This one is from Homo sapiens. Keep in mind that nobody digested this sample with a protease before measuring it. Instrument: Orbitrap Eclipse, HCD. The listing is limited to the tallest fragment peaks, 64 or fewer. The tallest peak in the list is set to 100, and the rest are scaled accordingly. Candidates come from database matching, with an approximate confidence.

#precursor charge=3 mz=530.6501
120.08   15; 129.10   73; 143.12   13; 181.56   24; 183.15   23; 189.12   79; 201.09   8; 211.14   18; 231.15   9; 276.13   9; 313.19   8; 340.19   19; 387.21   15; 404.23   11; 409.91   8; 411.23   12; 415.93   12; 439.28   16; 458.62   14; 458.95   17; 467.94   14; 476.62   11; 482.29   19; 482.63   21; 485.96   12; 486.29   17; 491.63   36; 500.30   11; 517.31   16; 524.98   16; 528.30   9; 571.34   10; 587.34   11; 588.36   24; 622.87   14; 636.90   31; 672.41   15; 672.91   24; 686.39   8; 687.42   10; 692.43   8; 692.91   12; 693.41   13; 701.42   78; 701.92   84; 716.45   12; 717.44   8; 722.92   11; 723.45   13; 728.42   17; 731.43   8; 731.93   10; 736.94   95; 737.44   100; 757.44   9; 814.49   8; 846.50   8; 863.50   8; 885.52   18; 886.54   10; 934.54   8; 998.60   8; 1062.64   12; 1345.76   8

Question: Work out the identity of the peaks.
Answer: 120.08 [imm(F)] | 189.12 [y(2)] | 313.19 [int QLA] | 340.19 [int PLE] | 387.21 [b(3)-NH3] | 404.23 [b(3)] | 411.23 [int APLE] | 517.31 [b(4)] | 524.98 [precursor-NH3³⁺] | 528.30 [y(5)] | 588.36 [b(5)] | 636.90 [b(11)²⁺] | 692.91 [b(12)-NH3²⁺] | 693.41 [b(12)-NH3²⁺+i] | 701.42 [b(12)²⁺] | 701.92 [b(12)²⁺+i] | 716.45 [b(6)] | 722.92 [y(13)-NH3²⁺] | 728.42 [b(13)-NH3²⁺] | 731.43 [y(13)²⁺] | 731.93 [y(13)²⁺+i] | 736.94 [b(13)²⁺] | 737.44 [b(13)²⁺+i] | 846.50 [b(7)-NH3] | 863.50 [b(7)] | 1062.64 [b(9)]

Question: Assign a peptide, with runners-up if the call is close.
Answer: {"KFQLAKFKAPLEAV": "99%"}

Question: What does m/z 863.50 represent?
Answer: The peak at m/z 863.50 comes from b(7), that is, the first 7 residues (KFQLAKF), charge 1+.

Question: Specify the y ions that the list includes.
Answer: y2, y5 and y13.

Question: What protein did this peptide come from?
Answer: Secretoglobin family 1D member 1 (SCGB1D1, O95968), residues 43 to 56.

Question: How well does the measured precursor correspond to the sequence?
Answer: The error is -3.5 ppm, given a calculated m/z of 530.6520.